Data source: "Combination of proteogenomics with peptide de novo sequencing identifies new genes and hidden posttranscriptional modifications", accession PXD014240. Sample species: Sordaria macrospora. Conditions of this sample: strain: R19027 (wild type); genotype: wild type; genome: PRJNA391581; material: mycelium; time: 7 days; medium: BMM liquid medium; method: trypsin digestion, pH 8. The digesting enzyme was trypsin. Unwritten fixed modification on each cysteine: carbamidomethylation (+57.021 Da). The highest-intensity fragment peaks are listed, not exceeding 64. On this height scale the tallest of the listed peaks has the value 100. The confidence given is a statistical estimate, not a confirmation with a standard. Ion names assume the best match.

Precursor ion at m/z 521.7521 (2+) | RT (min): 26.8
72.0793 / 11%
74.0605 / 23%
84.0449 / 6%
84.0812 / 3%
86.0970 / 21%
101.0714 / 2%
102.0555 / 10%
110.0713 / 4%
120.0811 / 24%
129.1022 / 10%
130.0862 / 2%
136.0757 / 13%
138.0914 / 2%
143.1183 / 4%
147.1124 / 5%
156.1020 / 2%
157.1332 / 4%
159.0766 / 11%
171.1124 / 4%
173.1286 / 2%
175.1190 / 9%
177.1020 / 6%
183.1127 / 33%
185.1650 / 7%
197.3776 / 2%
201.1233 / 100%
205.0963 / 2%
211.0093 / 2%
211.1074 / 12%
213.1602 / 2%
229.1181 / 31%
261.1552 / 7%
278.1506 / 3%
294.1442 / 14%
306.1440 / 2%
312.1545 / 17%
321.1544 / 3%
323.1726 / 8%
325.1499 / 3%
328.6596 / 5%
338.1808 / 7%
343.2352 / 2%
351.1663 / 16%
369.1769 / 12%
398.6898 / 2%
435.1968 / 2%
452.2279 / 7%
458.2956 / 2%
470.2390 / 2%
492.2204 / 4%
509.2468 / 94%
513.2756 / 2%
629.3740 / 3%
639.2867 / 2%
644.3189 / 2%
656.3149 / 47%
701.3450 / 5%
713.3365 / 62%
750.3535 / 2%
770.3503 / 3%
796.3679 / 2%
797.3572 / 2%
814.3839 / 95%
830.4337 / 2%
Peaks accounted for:
mz,ion
175.12,y_1 +R
338.18,y_2 +Y
452.23,y_3 +N
509.25,y_4 +G
656.31,y_5 +F
328.66,y_5^2+
713.34,y_6 +G
814.38,y_7 +T
229.12,b_2 +EV
321.15,y_2-NH3
435.20,y_3-NH3
492.22,y_4-NH3
639.29,y_5-NH3
796.37,y_7-H2O
797.36,y_7-NH3
398.69,y_7-H2O^2+
211.11,b_2-H2O
312.15,b_3-H2O
369.18,b_4-H2O
102.06,a_1
201.12,a_2
159.08,int. TG
177.10,int. GF-CO
205.10,int. GF
306.14,int. TGF
72.08,V immonium
74.06,T immonium
84.04,E-H2O immonium
120.08,F immonium
136.08,Y immonium
Best match: EVTGFGNYR (prob. 0.99)
Explained intensity: 77% | Bond coverage: 7 of 8 | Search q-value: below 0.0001 | Protein's organism: Sordaria macrospora